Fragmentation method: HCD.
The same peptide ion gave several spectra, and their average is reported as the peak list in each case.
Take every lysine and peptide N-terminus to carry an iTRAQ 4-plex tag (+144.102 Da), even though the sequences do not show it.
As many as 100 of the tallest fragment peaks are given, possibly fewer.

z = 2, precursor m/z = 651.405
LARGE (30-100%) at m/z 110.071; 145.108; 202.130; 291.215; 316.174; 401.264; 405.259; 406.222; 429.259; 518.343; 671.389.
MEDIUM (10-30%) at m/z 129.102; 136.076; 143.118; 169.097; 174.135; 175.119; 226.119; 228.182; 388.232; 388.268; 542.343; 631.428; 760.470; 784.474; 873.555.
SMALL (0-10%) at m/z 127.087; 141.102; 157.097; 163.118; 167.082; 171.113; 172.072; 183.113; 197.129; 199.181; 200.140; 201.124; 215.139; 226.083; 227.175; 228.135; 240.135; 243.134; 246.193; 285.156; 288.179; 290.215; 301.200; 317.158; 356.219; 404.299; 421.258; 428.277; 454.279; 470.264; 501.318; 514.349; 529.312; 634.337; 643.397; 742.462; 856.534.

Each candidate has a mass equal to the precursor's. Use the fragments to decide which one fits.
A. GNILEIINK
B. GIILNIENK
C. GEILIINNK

A

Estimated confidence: 99%
Explained peaks: tag ion 145.108 | a(1)+ 174.135 | internal-IL-CO 199.181 | internal-NI-CO 200.140 | b(1)+ 202.130 | internal-LE-CO 215.139 | internal-IL 227.175 | internal-NI 228.135 | internal-LE 243.134 | a(2)+ 288.179 | y(1)+ 291.215 | b(2)+ 316.174 | internal-ILE 356.219 | y(2)-NH3+ 388.232 | a(3)+ 401.264 | y(2)+ 405.259 | y(6)-H2O++ 428.277 | b(3)+ 429.259 | internal-NILE 470.264 | y(3)-NH3+ 501.318 | a(4)+ 514.349 | y(3)+ 518.343 | b(4)+ 542.343 | y(4)+ 631.428 | a(5)+ 643.397 | b(5)+ 671.389 | y(5)-H2O+ 742.462 | y(5)+ 760.470 | b(6)+ 784.474 | y(6)-NH3+ 856.534 | y(6)+ 873.555